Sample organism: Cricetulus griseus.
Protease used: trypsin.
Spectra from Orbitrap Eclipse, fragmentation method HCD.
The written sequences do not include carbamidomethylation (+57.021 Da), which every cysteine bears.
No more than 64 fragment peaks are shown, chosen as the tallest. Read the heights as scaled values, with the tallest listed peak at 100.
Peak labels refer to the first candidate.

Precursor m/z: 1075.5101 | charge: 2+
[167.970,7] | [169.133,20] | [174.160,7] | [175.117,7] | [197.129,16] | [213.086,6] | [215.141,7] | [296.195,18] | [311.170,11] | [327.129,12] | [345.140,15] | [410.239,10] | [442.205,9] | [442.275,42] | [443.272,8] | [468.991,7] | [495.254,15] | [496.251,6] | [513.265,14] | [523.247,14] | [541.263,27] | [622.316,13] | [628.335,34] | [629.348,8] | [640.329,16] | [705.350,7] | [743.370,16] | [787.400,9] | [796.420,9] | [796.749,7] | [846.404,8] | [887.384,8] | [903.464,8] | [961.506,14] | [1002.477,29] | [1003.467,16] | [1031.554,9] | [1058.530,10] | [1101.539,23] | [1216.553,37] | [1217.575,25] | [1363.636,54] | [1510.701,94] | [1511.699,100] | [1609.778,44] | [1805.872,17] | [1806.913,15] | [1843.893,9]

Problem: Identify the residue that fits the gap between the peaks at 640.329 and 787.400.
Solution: The gap comes to 147.071. The residue that fits is phenylalanine (F), residue mass 147.068.

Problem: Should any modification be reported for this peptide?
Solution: Modifications to report: none.

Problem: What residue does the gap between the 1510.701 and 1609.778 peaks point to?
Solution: For a gap of 99.077, the match is valine (V), with residue mass 99.068.

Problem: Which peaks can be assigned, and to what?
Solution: 175.12 (y1 +R) | 442.28 (y4 +PLG) | 628.34 (y6 +GE) | 743.37 (y7 +D) | 1002.48 (y9 +CV) | 1101.54 (y10 +V) | 1216.55 (y11 +D) | 1363.64 (y12 +F) | 1510.70 (y13 +F) | 1609.78 (y14 +V) | 1805.87 (y16 +PV) | 903.46 (y16(2+)) | 345.14 (b3 +ETN) | 541.26 (b5 +PV) | 640.33 (b6 +V) | 787.40 (b7 +F) | 846.40 (y15-NH3(2+)) | 213.09 (b2-H2O) | 327.13 (b3-H2O) | 523.25 (b5-H2O) | 622.32 (b6-H2O) | 513.27 (a5) | 169.13 (int. PV-CO) | 197.13 (int. PV) | 296.20 (int. PVV) | 311.17 (int. NPV) | 410.24 (int. NPVV) | 1511.70 (y13 isotope)

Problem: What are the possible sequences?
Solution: ETNPVVFFDVCVDGEPLGR, 0.99

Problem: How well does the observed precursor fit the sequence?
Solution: Against the calculated m/z of 1075.5148, the error is -4.4 ppm.

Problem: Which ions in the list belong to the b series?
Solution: b3, b5, b6 and b7.